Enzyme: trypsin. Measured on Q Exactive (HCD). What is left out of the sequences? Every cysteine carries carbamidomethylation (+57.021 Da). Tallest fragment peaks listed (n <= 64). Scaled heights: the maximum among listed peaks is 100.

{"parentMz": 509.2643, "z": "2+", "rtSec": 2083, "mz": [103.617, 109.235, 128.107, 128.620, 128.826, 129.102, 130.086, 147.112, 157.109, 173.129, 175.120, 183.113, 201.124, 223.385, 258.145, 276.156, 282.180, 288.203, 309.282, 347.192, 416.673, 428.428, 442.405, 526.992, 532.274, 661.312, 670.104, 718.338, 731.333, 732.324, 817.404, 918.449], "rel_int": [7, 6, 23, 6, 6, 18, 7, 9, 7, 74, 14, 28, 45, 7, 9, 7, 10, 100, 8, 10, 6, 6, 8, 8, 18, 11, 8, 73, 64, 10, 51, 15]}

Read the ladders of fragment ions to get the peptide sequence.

Charge 2+ and m/z 509.2643 put the neutral mass of the precursor at 1016.514 Da.

Starting from water plus a proton (19.018), the y series reads from the C-terminus:
y1 147.112: +128.094 = K
y2 276.156: +129.044 = E
y3 347.192: +71.036 = A
y5 532.274: +185.082 = a mass that would fit A + N, or G + Q
y6 661.312: +129.038 = E
y7 718.338: +57.026 = G
y8 817.404: +99.066 = V
y9 918.449: +101.045 = T
The last y ion falls 99.07 short of MH+, which corresponds to V

Partial sequence: VTVGE<gap 185.082>AEK.

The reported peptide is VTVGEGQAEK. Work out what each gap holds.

- GQ: calculated 185.080, observed 185.082
Calculated mass 1016.514 Da; observed 1016.514 Da.

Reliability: near certain
Peaks accounted for: [(129.102, "y1-H2O"), (130.086, "y1-NH3"), (147.112, "y1"), (173.129, "a2"), (183.113, "b2-H2O"), (201.124, "b2"), (258.145, "y2-H2O"), (276.156, "y2"), (282.180, "b3-H2O"), (347.192, "y3"), (532.274, "y5"), (661.312, "y6"), (718.338, "y7"), (817.404, "y8"), (918.449, "y9")]